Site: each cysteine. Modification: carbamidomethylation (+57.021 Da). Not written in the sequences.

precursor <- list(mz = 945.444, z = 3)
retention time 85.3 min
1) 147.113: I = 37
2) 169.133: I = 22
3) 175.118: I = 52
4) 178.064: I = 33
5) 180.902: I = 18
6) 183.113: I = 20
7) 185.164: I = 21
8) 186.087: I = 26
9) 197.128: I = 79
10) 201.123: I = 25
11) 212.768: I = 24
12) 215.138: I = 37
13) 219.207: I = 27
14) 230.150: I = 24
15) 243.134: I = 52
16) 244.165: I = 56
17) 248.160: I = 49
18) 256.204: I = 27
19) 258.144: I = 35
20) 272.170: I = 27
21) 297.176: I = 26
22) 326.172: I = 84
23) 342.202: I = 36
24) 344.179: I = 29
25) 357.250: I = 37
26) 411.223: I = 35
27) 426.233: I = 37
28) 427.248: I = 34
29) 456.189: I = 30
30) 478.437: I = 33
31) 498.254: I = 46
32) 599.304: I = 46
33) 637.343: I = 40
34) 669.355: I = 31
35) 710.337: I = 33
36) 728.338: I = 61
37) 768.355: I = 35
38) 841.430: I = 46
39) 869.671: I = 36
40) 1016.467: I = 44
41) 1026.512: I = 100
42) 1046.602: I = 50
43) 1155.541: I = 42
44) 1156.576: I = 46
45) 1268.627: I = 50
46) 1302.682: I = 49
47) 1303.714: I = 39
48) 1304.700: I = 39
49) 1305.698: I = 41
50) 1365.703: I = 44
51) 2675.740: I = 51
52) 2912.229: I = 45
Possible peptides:
1. TGVQSVTEMTVCCLLEGQIETSYTK (confidence 0.90)
Chemical formula: C118H196N30O44S3
Matched intensity: 36%
Protein: Uricase (MMYC01_203318, A0A175W841)
Taxon: Madurella mycetomatis
Stretches of unproven order: T1-V3, Q4-L14, G17-Q18
Matched peaks:
147.113 y1
248.160 y2
411.223 y3
498.254 y4
599.304 y5
728.338 y6
841.430 y7
1026.512 y9
1155.541 y10
1268.627 y11
258.144 b3
710.337 y6-H2O
1016.467 b10-H2O
230.150 a3
326.172 internal IET-H2O
344.179 internal IET

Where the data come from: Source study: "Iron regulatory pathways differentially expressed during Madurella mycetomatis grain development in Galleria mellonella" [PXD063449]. The analysed material came from Madurella mycetomatis. The sample: strain: MM55; material: mycelia; treatment: iron limitation; time: 7 days; medium: iron-deplete yeast nitrogen base with glucose and glutamine, pH 6.5; extract: SDS lysate, FASP tryptic digest. Digestion: trypsin. Instrument: Q Exactive; fragmentation: HCD.